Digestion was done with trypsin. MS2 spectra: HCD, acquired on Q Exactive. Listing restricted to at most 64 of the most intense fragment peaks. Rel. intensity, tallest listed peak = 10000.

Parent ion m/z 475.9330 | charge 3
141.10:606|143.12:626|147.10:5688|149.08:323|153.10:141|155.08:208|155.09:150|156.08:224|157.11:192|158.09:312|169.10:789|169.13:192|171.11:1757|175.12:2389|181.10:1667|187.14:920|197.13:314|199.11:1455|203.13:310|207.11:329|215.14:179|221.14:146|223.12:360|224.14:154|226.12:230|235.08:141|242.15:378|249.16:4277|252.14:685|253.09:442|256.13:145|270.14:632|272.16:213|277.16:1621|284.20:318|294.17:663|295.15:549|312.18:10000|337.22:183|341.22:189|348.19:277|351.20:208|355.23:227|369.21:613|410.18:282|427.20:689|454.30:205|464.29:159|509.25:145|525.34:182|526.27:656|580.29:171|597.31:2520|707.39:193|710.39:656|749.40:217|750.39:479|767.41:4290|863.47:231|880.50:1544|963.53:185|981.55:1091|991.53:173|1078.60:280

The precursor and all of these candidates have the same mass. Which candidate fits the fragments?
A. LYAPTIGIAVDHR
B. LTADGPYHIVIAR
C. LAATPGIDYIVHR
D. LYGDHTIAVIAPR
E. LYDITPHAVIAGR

A fits best. The matched b and y ions number 12 for A, 2 for B, 2 for C, 2 for D and 2 for E.

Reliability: 99%
Ions assigned:
175.12,y1
312.18,y2
427.20,y3
526.27,y4
597.31,y5
710.39,y6
767.41,y7
880.50,y8
981.55,y9
1078.60,y10
277.16,b2
348.19,b3
157.11,y1-H2O
158.09,y1-NH3
295.15,y2-NH3
410.18,y3-NH3
509.25,y4-NH3
749.40,y7-H2O
750.39,y7-NH3
863.47,y8-NH3
963.53,y9-H2O
249.16,a2
141.10,AP-CO internal
143.12,IG-CO internal
169.10,AP internal
171.11,IG internal
181.10,PT-H2O internal
187.14,TI-CO internal
197.13,TI-H2O internal
199.11,PT internal
215.14,TI internal
242.15,GIA internal
252.14,APT-H2O internal
253.09,DH internal
270.14,APT internal
272.16,TIG internal
284.20,IGI internal
341.22,GIAV internal
355.23,IGIA internal
369.21,PTIG internal